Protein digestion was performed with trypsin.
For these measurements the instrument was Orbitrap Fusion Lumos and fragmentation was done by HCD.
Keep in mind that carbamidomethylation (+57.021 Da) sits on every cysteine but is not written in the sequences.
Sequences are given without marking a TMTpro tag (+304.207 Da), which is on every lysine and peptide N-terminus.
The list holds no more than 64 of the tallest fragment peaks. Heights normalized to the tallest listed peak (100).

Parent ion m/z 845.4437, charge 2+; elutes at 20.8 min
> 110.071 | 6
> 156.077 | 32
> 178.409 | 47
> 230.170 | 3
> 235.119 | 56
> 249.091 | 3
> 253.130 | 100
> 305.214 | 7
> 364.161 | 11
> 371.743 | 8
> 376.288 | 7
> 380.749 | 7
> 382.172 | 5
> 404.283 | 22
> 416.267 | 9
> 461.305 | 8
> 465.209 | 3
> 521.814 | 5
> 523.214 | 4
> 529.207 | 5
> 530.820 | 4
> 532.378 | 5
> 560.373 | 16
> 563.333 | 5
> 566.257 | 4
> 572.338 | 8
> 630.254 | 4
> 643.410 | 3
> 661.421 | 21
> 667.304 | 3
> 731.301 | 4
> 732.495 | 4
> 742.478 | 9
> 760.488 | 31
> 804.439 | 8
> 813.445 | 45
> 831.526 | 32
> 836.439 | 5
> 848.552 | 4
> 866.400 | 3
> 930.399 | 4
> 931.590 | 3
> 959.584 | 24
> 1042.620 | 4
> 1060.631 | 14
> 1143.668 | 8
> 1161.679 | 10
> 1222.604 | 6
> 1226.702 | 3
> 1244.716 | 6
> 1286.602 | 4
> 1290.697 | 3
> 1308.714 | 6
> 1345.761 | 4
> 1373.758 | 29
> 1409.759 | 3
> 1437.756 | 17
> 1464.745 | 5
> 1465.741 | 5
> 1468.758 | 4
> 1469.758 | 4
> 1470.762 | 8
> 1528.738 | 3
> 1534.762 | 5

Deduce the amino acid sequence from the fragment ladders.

The precursor's neutral mass is 1688.873 Da, given m/z 845.4437 and charge 2+.

From the C-terminus, the y series, with water plus one proton (19.018) as its origin:
y1 156.077: +137.059 = H
y2 253.130: +97.053 = P
y3 382.172: +129.042 = E
y4 529.207: +147.035 = M(+15.99)
y5 630.254: +101.047 = T
y6 731.301: +101.047 = T
y8 930.399: +199.098 = a gap that could be A + Q
y ion 1286.602: +356.203 = a gap of unknown composition
The whole peptide (MH+) lies 403.28 above the last y ion, matching V with the terminal +304.21

Starting from a proton (1.007), the b series reads from the N-terminus:
b1 404.283: +403.276 = V with the terminal +304.21
b2 461.305: +57.022 = G
b3 560.373: +99.068 = V
b4 661.421: +101.048 = T
b5 760.488: +99.067 = V
b6 831.526: +71.038 = A
b7 959.584: +128.058 = Q
b8 1060.631: +101.047 = T
b9 1161.679: +101.048 = T
b10 1308.714: +147.035 = M(+15.99)
b11 1437.756: +129.042 = E
Gap between the last b ion and the whole peptide (MH+, less water): 234.11 = a gap that could be A + Y, or F + S, or H + P

Record: peptide VGVTVAQTTM[+15.9949]EPH, matched; mass 1688.873 Da, calculated.

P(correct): 0.99
Fragment matches:
immonium H: 110.071
y1+: 156.077
y2-H2O+: 235.119
internal TM[+15.9949]: 249.091
y2+: 253.130
tag ion: 305.214
y3-H2O+: 364.161
a1+: 376.288
y3+: 382.172
b1+: 404.283
b2+: 461.305
y4-CH4SO+: 465.209
y4+: 529.207
a3+: 532.378
b3+: 560.373
y5-CH4SO+: 566.257
y5+: 630.254
b4-H2O+: 643.410
b4+: 661.421
y6-CH4SO+: 667.304
y6+: 731.301
a5+: 732.495
b5-H2O+: 742.478
b5+: 760.488
parent-CH4SO++: 813.445
b6+: 831.526
parent-H2O++: 836.439
y8-CH4SO+: 866.400
y8+: 930.399
a7+: 931.590
b7+: 959.584
b8-H2O+: 1042.620
b8+: 1060.631
b9-H2O+: 1143.668
b9+: 1161.679
y12-CH4SO+: 1222.604
b10-CH4SO+: 1244.716
y12+: 1286.602
b10-H2O+: 1290.697
b10+: 1308.714
b11-CH4SO+: 1373.758
a11+: 1409.759
b11+: 1437.756